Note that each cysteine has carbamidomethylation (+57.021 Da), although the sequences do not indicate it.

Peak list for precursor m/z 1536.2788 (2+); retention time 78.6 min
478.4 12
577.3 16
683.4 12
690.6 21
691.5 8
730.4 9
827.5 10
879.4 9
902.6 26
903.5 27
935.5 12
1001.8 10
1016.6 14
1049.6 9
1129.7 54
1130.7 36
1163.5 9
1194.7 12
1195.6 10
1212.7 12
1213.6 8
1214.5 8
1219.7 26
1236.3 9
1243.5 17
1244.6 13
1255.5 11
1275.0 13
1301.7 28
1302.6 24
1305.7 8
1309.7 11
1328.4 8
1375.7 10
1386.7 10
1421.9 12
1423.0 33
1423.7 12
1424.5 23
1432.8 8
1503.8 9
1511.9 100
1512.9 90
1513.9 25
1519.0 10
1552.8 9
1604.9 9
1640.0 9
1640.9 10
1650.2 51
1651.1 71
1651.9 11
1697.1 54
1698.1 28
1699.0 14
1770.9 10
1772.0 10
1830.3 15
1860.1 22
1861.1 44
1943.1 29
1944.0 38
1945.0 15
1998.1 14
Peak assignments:
mz,ion
478.4,y4
577.3,y5
690.6,y6
691.5,y6+i
730.4,b7-H2O
879.4,b8
902.6,y8
1016.6,y9
1049.6,b10
1129.7,y10
1130.7,y10+i
1194.7,b11-H2O
1195.6,b11-H2O+i
1212.7,b11
1213.6,b11+i
1301.7,y12
1302.6,y12+i
1375.7,b12
1432.8,b13
1511.9,y14
1512.9,y14+i
1640.0,y15
1640.9,b15-NH3
1697.1,y16
1698.1,y16+i
1770.9,b16
1772.0,b16+i
1860.1,y17
1943.1,b18
1944.0,b18+i
Sequence: TAEFADLMLGYYGKPIGDLNPDIVEMAK
Match confidence: probable, 90%
Close rivals: nothing close
Mods: none | Elemental formula: C139H215N31O43S2 | Theoretical neutral mass: 3070.5031 Da | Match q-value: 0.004 | Protein match: Oxaloacetate decarboxylase (H641_04583, U1FCV3) | Residues: 365-392 | Termini: one end was not made by the enzyme

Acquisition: The specimen is from Cutibacterium granulosum DSM 20700. Digestion: trypsin. Data were collected with CID fragmentation on Orbitrap Fusion Lumos. Fragment m/z values are accurate only to about 0.5.